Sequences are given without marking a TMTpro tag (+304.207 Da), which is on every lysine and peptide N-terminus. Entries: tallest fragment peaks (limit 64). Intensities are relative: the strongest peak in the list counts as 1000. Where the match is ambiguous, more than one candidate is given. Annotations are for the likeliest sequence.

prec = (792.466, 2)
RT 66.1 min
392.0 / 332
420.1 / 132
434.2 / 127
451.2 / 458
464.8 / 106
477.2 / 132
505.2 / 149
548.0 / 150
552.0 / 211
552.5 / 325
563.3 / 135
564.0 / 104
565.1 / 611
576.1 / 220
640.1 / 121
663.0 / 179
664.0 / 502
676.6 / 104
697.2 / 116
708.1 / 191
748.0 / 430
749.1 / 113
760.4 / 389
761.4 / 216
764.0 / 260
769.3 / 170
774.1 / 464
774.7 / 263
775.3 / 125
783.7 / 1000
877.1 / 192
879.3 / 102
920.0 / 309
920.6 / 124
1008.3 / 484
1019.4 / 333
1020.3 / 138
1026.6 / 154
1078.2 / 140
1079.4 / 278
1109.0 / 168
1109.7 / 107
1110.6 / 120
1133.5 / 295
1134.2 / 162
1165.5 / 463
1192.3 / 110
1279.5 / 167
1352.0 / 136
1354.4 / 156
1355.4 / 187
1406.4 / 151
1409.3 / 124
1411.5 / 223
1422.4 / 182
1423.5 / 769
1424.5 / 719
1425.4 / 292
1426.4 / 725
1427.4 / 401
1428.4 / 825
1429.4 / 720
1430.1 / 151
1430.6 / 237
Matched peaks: 451.2 is y1 | 565.1 is y2 | 664.0 is y3 | 1008.3 is y6 | 1079.4 is y7 | 1192.3 is y8 | 392.0 is b1 | 505.2 is b2 | 576.1 is b3 | 920.0 is b6 | 1019.4 is b7 | 1133.5 is b8 | 477.2 is a2 | 548.0 is a3 or y2-NH3 | 1020.3 is b7 13C
Ranked matches: {"SLATNEVNK": 0.99}
Molecular formula: C56[13C]14H120N14[15N]4O22 | Calculated monoisotopic mass: 1582.9176 Da | Bond coverage: 6 of 8 | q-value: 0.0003 | Neutral mass: 1582.917 Da | Residues whose order the peaks leave open: T4-E6

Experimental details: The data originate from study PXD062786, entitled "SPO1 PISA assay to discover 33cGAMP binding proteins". Species of origin: Bacillus phage SPO1. Sample conditions: material: phage-infected cell lysate; extract: soluble protein after heat treatment (PISA); multiplexed conditions: buffer control, 3′3′-cGAMP 200 µM, 3′3′-cGG 200 µM; heat gradient 48–58 °C. Digestion protease: trypsin. Run on Orbitrap Eclipse, fragmented with CID. Low-resolution MS/MS; allow 0.5 m/z on fragment masses.